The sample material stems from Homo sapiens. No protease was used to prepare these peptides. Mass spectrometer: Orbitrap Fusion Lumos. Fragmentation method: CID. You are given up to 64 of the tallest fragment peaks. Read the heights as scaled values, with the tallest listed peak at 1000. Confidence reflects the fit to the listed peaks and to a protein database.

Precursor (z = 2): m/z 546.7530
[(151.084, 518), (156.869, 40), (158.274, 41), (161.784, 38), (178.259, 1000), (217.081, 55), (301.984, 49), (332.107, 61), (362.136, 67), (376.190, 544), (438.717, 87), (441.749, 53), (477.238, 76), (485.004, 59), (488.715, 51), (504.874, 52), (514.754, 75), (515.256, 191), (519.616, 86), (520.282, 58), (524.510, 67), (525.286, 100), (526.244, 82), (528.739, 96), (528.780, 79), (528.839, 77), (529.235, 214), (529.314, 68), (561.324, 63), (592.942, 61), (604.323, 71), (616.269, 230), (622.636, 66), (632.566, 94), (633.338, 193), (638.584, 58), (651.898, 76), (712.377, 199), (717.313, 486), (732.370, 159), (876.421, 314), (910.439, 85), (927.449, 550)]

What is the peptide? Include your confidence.
SEDQRTPLM(ox) 0.98

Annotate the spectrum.
b2	217.08
b3	332.11
y3	376.19
y7++	438.72
y4	477.24
p-CH4SO++	514.75
internal-EDQR	529.24
b5	616.27
y5	633.34
b6	717.31
y7	876.42
b8	927.45

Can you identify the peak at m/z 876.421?
Ion: y7. m/z: 876.421. Corresponds to the last 7 residues (DQRTPLM), charge 1+.